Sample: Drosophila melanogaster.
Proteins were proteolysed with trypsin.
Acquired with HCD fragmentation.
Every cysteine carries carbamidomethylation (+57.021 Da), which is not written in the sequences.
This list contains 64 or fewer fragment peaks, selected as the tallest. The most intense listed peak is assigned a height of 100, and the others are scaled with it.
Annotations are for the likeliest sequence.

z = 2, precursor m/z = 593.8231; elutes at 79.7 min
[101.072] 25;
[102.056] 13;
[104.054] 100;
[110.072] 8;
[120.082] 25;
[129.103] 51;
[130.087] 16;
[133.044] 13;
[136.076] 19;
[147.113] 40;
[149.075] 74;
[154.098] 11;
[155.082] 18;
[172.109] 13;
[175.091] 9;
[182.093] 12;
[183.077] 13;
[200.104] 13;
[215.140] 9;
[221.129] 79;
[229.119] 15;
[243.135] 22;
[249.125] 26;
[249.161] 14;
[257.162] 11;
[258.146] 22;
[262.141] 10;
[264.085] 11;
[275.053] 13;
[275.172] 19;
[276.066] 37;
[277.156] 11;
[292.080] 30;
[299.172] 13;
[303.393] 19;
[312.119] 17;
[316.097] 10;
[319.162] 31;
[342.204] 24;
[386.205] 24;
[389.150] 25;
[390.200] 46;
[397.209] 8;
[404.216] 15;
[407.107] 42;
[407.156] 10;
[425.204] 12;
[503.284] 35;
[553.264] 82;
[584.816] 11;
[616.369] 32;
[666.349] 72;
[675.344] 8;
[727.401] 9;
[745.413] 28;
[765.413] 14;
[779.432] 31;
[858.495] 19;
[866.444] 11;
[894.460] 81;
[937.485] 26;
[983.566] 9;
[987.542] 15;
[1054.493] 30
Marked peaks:
- y1, 147.113
- y2, 275.172
- y3, 404.216
- y4, 503.284
- y5, 616.369
- y6, 745.413
- y7, 858.495
- y8, 987.542
- b2, 200.104
- y1-H2O, 129.103
- y1-NH3, 130.087
- y2-H2O, 257.162
- y2-NH3, 258.146
- y3-H2O, 386.205
- y6-H2O, 727.401
- b2-H2O, 182.093
- b2-NH3, 183.077
- b3-NH3, 312.119
- b4-NH3, 425.204
- b5-H2O, 553.264
- b6-H2O, 666.349
- b7-H2O, 765.413
- b8-H2O, 894.460
- a1, 101.072
- a2, 172.109
- precursor-H2O²⁺, 584.816
- int(ELV), 342.204
- Imm-E, 102.056
Putative peptide: QAELELVEQK - 0.99
Modifications: none | Elemental formula: C51H87N13O19 | Error: +6.3 ppm | Bond coverage: 8 of 9 | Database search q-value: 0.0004 | From protein: Presequence protease, mitochondrial (CG3107, Q9V9E3) | Taxon: Drosophila melanogaster